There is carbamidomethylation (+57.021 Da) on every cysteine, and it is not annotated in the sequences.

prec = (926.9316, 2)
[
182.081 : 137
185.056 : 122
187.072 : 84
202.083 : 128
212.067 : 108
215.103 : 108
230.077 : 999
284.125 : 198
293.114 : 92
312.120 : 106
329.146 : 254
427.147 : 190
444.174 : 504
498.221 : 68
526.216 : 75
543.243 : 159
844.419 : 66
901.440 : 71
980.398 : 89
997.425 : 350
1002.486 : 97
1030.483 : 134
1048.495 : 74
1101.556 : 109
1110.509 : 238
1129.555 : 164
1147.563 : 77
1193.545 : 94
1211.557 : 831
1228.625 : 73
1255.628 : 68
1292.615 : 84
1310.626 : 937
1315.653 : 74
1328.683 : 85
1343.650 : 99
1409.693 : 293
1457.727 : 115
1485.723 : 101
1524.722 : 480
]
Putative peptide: DNVDVVTIRENTEGEY - 0.99
Molecular formula: C77H121N21O32
Precursor error: -0.0 ppm
Share of listed intensity explained: 81%
Bond coverage: 10 of 15
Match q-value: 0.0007
Protein: Probable isocitrate dehydrogenase [NAD] subunit alpha, mitochondrial (idha-1, Q93714)
Organism: Caenorhabditis elegans
Precursor neutral mass: 1851.849 Da
Order not fixed by the main ion series: D1-N2, R9-N11, T12-E13, G14-E15
What each peak is: y1 = 182.081 | EG internal = 187.072 | a2 = 202.083 | b2-H2O = 212.067 | VD internal = 215.103 | b2 = 230.077 | y2-H2O = 293.114 | b3-NH3 = 312.120 | b3 = 329.146 | b4-NH3 = 427.147 | b4 = 444.174 | b5-NH3 = 526.216 | b5 = 543.243 | y8-NH3 = 980.398 | y8 = 997.425 | y9 = 1110.509 | y10-H2O = 1193.545 | y10 = 1211.557 | b11 = 1255.628 | y11-H2O = 1292.615 | y11 = 1310.626 | y12 = 1409.693 | a13 = 1457.727 | b13 = 1485.723 | y13 = 1524.722

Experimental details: The biological source of the sample is Caenorhabditis elegans. Recorded for this sample: strain: syp-4::ha(ie29); gfp::cosa-1(meIs8); genotype: HA-tagged SYP-4, GFP-tagged COSA-1; material: meiotic nuclei from germline; time: young adult (48 hours after L1); medium: peptone-enriched nematode growth medium with E. coli OP50; treatment: bait: anti-HA antibody (SYP-4::HA); extract: anti-HA immunoprecipitation, in-gel digestion. Cleavage enzyme: chymotrypsin.